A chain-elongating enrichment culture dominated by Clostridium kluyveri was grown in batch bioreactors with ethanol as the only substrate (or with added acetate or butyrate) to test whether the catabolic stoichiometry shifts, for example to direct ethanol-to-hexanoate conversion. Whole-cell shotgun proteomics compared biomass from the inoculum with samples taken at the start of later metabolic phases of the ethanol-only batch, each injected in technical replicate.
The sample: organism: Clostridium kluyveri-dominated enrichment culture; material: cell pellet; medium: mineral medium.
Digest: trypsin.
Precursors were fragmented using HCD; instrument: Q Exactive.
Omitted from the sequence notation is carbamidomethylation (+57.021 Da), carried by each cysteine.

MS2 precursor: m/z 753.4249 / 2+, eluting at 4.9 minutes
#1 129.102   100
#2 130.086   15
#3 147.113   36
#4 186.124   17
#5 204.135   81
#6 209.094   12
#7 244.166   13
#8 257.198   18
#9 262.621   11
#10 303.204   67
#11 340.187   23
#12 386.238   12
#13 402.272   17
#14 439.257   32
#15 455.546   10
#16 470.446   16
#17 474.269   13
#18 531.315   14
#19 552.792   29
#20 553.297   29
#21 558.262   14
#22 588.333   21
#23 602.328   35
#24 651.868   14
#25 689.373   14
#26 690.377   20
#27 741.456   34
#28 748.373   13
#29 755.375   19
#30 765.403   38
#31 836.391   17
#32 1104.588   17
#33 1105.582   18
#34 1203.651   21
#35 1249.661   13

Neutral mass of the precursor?
The calculation (m/z − 1.00728) × 2 returns 1504.835 Da.

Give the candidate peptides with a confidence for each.
KKEQNHPIEVVGK (99%)

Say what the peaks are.
| m/z | ion |
|---|---|
| 129.102 | y1-H2O |
| 130.086 | y1-NH3 |
| 147.113 | y1 |
| 186.124 | y2-H2O |
| 204.135 | y2 |
| 257.198 | b2 |
| 303.204 | y3 |
| 340.187 | int PIE |
| 386.238 | b3 |
| 402.272 | y4 |
| 439.257 | int PIEV |
| 531.315 | y5 |
| 552.792 | b9^2 |
| 553.297 | b9^2+i |
| 602.328 | b10^2 |
| 651.868 | b11^2 |
| 689.373 | y12^2 |
| 741.456 | y7 |
| 748.373 | b6-NH3 |
| 765.403 | b6 |
| 1104.588 | b9 |
| 1105.582 | b9+i |
| 1203.651 | b10 |
| 1249.661 | y11 |

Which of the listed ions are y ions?
y1, y2, y3, y4, y5, y7, y11 and y12.